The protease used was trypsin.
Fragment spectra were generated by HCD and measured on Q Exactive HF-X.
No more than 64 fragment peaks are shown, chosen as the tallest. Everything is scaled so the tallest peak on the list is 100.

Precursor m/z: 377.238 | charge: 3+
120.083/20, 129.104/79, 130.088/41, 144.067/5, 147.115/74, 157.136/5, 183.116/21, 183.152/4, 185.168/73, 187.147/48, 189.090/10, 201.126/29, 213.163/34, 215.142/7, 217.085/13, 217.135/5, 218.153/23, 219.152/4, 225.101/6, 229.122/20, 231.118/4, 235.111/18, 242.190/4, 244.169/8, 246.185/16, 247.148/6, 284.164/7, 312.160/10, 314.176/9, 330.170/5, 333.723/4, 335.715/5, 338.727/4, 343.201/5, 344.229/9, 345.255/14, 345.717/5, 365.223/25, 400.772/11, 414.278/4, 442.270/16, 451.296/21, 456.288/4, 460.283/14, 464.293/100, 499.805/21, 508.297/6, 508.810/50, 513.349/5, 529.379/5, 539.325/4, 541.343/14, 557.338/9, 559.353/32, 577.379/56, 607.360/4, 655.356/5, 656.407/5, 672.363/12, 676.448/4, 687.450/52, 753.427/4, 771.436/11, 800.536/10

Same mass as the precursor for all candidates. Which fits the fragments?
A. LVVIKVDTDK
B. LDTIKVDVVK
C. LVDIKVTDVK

B - LDTIKVDVVK.

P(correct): 99%
Fragment matches: 129.104 (y1-H2O); 130.088 (y1-NH3); 147.115 (y1); 187.147 (internal TI-CO); 189.090 (internal DT-CO); 201.126 (a2); 215.142 (internal TI); 217.085 (internal DT); 229.122 (b2); 242.190 (internal IK); 246.185 (y2); 312.160 (b3-H2O); 314.176 (internal VDV); 330.170 (b3); 335.715 (b6++); 343.201 (internal KVD); 344.229 (y6++); 345.255 (y3); 400.772 (y7++); 442.270 (y4-H2O); 451.296 (y8++); 456.288 (internal IKVD); 460.283 (y4); 499.805 (y9-H2O++); 508.810 (y9++); 541.343 (y5-H2O); 559.353 (y5); 687.450 (y6); 800.536 (y7)